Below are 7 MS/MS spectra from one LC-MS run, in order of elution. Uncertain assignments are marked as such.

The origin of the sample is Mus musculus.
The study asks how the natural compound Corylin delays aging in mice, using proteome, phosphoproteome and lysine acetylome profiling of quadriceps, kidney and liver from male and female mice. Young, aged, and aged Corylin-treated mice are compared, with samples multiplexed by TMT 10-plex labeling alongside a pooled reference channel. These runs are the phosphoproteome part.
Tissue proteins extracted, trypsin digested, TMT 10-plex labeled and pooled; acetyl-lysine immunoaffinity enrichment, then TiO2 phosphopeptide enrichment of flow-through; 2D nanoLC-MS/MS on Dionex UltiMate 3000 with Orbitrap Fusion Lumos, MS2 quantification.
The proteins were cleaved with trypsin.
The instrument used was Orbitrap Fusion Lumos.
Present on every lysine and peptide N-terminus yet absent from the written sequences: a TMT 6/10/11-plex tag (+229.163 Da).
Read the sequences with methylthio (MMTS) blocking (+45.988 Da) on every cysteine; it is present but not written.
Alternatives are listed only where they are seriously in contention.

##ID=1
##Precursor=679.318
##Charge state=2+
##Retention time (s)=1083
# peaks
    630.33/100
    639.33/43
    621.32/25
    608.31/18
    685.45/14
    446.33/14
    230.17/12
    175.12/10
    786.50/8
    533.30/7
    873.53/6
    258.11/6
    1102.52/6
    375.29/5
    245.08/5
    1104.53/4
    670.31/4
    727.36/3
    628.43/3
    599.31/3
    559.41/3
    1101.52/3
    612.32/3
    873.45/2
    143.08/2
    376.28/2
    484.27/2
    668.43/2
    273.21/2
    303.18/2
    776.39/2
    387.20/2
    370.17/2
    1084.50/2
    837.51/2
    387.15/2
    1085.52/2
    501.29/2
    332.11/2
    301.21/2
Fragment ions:
y1 175.12
whole tag 230.17
a1 273.21
b1 301.21
b3-H3PO4 484.27
y5 533.30
b4-H3PO4 612.32
precursor-H3PO4^2 630.33
precursor-H2O^2 670.31
b5-H3PO4 727.36
y7 776.39
b9-H3PO4 1085.52
Likeliest peptide: ANS[+79.9663]QDSLASR - 99%
Bond coverage: 4 of 9 | Order not shown by the fragments: N2-S3, Q4-D5, S6-S9

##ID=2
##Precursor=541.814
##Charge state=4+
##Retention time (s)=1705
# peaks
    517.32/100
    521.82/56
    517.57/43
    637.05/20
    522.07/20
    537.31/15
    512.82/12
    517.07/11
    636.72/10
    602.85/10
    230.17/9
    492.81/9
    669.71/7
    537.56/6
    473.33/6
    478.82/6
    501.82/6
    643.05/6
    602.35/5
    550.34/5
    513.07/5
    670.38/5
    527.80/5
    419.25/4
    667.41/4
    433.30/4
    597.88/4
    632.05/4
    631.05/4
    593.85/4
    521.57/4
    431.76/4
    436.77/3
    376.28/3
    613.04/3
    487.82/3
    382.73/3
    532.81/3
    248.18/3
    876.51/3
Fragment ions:
whole tag 230.17
y1 376.28
y6^2 419.25
b4-H3PO4^2 436.77
precursor-H3PO4^4 517.32
precursor-H3PO4^4 13C 517.57
precursor-H2O^4 537.31
precursor-NH3^4 537.56
y3 550.34
y7^2 597.88
Likeliest peptide: KSES[+79.9663]KSSISSK - 60%; alternatively KS[+79.9663]ESKSSISSK - 25%

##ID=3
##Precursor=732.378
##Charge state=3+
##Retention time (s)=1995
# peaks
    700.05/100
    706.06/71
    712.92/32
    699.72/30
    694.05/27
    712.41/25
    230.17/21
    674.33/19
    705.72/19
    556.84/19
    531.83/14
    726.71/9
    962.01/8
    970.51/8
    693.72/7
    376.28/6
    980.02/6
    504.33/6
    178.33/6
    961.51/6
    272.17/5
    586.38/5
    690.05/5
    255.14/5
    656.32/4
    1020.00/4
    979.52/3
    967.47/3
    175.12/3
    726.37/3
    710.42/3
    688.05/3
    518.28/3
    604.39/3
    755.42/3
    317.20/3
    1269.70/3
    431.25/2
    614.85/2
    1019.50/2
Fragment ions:
y1 175.12
whole tag 230.17
y2-NH3 255.14
y2 272.17
b1 317.20
b2 431.25
b3 518.28
y7^2 556.84
internal DKL 586.38
b5-H3PO4 674.33
precursor-H3PO4^3 699.72
y10^2 712.41
y10^2 13C 712.92
precursor-H2O^3 726.37
precursor-NH3^3 726.71
y6 755.42
Likeliest peptide: SNSSS[+79.9663]PVDKLNQQPR - 85%; alternatively SNSS[+79.9663]SPVDKLNQQPR - 15%
Bond coverage: 8 of 14 | Order not shown by the fragments: S4-S5, P6-D8, L10-Q13

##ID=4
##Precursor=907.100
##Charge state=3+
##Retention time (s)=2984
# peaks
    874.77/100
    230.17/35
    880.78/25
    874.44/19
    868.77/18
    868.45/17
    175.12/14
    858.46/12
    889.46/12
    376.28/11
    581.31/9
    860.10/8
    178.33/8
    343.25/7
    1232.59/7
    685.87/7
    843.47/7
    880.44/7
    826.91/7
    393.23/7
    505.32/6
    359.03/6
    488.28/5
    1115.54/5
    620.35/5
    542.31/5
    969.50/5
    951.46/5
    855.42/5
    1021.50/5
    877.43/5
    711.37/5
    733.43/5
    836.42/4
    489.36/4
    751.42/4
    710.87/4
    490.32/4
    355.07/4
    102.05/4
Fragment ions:
imm. E 102.05
y1 175.12
whole tag 230.17
b1 393.23
y4 488.28
b3 581.31
b11^2 710.87
b11^2 13C 711.37
b13-H3PO4^2 826.91
y8 868.45
precursor-H3PO4^3 874.44
b14-H3PO4^2 877.43
b7 951.46
y9 969.50
Likeliest peptide: YSTPSGEALERYS[+79.9663]TPPGEALER - 85%
Bond coverage: 8 of 21 | Order not shown by the fragments: S2-T3, P4-E7, A8-R11, Y12-S13, P15-E18, A19-E21

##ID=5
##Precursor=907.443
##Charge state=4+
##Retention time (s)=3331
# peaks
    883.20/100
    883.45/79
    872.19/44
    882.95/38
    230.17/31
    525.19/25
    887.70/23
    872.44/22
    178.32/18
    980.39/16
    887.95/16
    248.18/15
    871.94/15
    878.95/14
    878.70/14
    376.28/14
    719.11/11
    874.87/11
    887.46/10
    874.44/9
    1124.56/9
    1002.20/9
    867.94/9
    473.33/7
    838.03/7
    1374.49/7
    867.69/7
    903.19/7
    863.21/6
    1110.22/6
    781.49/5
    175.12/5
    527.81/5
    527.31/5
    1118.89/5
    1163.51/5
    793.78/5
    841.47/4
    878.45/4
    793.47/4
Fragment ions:
y1 175.12
whole tag 230.17
y5 525.19
b9^2 781.49
b10^2 838.03
precursor-H3PO4^4 882.95
precursor-H3PO4^4 13C 883.20
precursor-H3PO4^4 13C2 883.45
precursor-NH3^4 903.19
y10 980.39
y14 1374.49
Likeliest peptide: HNIRPKPFIIPGRTS[+79.9663]GCSTPSGVDCGSGR - 30%; alternatively HNIRPKPFIIPGRT[+79.9663]SGCSTPSGVDCGSGR - 15%; alternatively HNIRPKPFIIPGRTSGCST[+79.9663]PSGVDCGSGR - 10%

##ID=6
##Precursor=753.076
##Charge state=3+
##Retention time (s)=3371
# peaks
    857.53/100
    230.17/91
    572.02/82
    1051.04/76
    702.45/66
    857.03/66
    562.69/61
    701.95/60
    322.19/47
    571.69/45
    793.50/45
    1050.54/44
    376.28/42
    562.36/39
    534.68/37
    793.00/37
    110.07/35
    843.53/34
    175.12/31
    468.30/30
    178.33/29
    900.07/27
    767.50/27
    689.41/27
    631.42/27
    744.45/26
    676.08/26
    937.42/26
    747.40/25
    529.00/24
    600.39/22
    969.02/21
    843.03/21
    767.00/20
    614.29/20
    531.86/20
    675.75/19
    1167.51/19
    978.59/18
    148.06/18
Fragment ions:
imm. H 110.07
y1 175.12
whole tag 230.17
y2 322.19
y4 614.29
b9^2 689.41
precursor-NH3^3 747.40
y7 937.42
y9 1167.51
Likeliest peptide: FKVSGLTEGHEYEFR - 90%
Bond coverage: 6 of 14 | Order not shown by the fragments: F1-L6, T7-E8, H10-E11, Y12-E13

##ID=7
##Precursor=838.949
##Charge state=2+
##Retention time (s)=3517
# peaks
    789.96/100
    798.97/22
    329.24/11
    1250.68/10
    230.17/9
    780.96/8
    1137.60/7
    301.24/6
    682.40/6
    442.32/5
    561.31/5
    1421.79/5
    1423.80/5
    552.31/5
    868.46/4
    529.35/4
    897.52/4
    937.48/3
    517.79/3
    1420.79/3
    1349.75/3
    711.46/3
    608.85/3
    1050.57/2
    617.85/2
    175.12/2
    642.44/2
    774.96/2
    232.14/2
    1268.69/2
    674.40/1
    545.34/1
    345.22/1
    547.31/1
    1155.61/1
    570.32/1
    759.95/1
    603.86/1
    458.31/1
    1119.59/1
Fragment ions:
y1 175.12
whole tag 230.17
y2 232.14
a1 301.24
b1 329.24
y3 345.22
b2 442.32
y4 458.31
b8-H3PO4^2 517.79
b3 529.35
y5 545.34
b9-H3PO4^2 561.31
b10-H3PO4^2 617.85
b4 642.44
b11-H3PO4^2 674.40
y6 682.40
b5-H3PO4 711.46
precursor-H3PO4^2 789.96
y8 868.46
b7-H3PO4 897.52
y9-H3PO4 937.48
y10-H3PO4 1050.57
y11-H3PO4 1137.60
y12-H3PO4 1250.68
Likeliest peptide: VISLS[+79.9663]GEHSIIGR - 99%
Bond coverage: 11 of 12 | Order not shown by the fragments: G6-E7